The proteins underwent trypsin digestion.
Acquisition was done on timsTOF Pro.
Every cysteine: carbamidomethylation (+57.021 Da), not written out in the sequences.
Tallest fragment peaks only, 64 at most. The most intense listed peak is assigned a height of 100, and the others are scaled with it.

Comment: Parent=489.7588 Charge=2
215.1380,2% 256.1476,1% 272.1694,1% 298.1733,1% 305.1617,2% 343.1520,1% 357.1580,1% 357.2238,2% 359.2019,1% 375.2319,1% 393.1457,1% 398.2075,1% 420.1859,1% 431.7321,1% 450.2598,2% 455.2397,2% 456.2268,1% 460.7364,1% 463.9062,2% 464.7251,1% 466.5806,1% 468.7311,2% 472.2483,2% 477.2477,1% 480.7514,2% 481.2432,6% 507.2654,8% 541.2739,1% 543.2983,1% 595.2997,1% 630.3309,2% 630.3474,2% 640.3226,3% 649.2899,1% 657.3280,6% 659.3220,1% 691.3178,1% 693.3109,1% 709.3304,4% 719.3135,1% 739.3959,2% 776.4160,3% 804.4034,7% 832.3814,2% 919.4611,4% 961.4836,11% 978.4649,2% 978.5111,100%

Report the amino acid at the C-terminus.
R = arginine.

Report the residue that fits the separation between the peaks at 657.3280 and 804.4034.
A gap of 147.0754 fits phenylalanine (F), residue mass 147.0684.

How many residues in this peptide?
Residue count: 8.

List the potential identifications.
1. RISDANFR - very strong, 99%

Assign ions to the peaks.
305.1617 y2-NH3 | 357.2238 b3 | 472.2483 b4 | 480.7514 precursor-H2O^2+ | 481.2432 precursor-NH3^2+ | 507.2654 y4 | 543.2983 b5 | 657.3280 b6 | 691.3178 y6-H2O | 709.3304 y6 | 804.4034 b7 | 978.5111 precursor

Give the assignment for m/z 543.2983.
m/z 543.2983 is assigned as b5, that is, the first 5 residues (RISDA), charge 1+.

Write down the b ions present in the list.
b3, b4, b5, b6 and b7.

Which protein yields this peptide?
MORN repeat protein (Fjoh_0610, A5FMC4), residues 29 to 36.

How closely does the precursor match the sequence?
Compared with the calculated m/z (489.7594), the error amounts to -1.3 ppm.